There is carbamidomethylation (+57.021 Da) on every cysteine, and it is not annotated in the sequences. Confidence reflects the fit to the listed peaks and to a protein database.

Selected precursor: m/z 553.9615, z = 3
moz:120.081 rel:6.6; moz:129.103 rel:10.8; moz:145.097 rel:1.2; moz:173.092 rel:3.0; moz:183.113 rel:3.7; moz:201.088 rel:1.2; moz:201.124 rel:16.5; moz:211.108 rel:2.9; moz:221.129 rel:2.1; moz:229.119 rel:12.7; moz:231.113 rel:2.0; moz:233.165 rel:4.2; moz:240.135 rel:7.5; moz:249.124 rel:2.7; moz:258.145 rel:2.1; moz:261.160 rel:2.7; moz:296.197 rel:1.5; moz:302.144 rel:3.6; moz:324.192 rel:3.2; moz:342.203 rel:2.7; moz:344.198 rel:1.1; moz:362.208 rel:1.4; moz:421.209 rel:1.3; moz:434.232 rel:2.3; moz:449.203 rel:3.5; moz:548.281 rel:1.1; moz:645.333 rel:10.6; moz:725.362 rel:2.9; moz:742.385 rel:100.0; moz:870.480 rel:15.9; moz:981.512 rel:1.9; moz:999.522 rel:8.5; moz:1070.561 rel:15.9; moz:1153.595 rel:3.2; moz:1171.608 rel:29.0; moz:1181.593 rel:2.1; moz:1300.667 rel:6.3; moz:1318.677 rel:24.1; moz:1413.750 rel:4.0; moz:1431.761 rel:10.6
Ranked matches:
- EVIFTAEKPPNSATR [high, 99%]
PTMs: none
Monoisotopic mass: 1658.8628 Da
Matched intensity: 93%
From protein: Staphylococcal nuclease domain-containing protein 1 (LOC113498757, A0A7E5W287)
Position in protein: 82-96
Observed mass: 1658.863 Da
Order taken from the database: E1-V2, S12-R15
Marked peaks:
120.081 → imm F
145.097 → internal TA-CO
173.092 → internal TA
201.088 → internal AE
201.124 → a2
211.108 → b2-H2O
221.129 → internal FT-CO
229.119 → b2
231.113 → internal FT-H2O
233.165 → internal IF-CO
240.135 → internal EK-H2O
249.124 → internal FT
258.145 → internal EK
261.160 → internal IF
324.192 → b3-H2O
342.203 → b3
344.198 → internal IFT-H2O
362.208 → internal IFT
434.232 → y4
449.203 → internal FTAE
548.281 → y5
645.333 → y6
725.362 → y7-NH3
742.385 → y7
870.480 → y8
981.512 → y9-H2O
999.522 → y9
1070.561 → y10
1153.595 → y11-H2O
1171.608 → y11
1300.667 → y12-H2O
1318.677 → y12
1413.750 → y13-H2O
1431.761 → y13

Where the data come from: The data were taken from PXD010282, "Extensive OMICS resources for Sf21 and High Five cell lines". Species in the dataset: Spodoptera frugiperda and Trichoplusia ni. Recorded for this sample: strain: High Five; material: cells; extract: tryptic peptides, high pH reversed-phase prefractionated; method: MaxQuant Andromeda peak list, HCD FTMS. The peptides result from digestion with trypsin. Fragment peaks have been charge-reduced to 1+ wherever their charge could be determined.